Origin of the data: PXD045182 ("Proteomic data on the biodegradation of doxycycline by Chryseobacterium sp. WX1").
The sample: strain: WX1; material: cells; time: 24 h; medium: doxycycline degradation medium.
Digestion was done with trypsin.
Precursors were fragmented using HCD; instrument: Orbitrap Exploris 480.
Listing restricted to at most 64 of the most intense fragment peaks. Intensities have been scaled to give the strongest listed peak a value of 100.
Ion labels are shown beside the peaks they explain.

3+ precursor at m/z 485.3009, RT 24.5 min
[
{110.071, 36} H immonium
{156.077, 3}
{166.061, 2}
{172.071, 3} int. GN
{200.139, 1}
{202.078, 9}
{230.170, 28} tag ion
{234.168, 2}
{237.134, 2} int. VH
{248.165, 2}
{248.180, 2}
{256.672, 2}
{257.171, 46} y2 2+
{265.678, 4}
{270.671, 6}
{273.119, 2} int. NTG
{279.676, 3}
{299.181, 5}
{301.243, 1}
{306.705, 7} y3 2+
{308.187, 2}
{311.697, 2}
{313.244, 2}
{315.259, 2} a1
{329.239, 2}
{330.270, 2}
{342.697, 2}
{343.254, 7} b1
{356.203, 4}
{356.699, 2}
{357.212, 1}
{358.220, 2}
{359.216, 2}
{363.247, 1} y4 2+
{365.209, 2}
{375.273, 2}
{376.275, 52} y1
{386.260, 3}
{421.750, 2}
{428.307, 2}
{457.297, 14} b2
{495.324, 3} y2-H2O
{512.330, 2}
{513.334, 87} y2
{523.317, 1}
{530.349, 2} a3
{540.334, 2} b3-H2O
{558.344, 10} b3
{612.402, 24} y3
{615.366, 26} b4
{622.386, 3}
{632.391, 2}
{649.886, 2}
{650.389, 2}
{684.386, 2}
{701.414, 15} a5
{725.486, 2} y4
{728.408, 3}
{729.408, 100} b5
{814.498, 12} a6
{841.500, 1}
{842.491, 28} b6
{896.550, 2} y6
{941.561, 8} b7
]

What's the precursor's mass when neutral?
Applying (m/z − 1.00728) × 3 yields 1452.881 Da.

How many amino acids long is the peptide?
Length: 9 residues.

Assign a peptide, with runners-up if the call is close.
1. [TMT6plex]-LNTGNIVHK[TMT6plex] [99%]

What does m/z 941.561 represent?
m/z: 941.561 | Ion: b7 | Description: the first 7 residues (LNTGNIV), charge 1+

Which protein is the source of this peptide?
TonB-dependent siderophore receptor (EU348_19685, A0A411DSC4, Chryseobacterium indologenes), residues 351 to 359.

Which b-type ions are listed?
b1, b2, b3, b4, b5, b6 and b7.

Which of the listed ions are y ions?
y1, y2, y3, y4 and y6.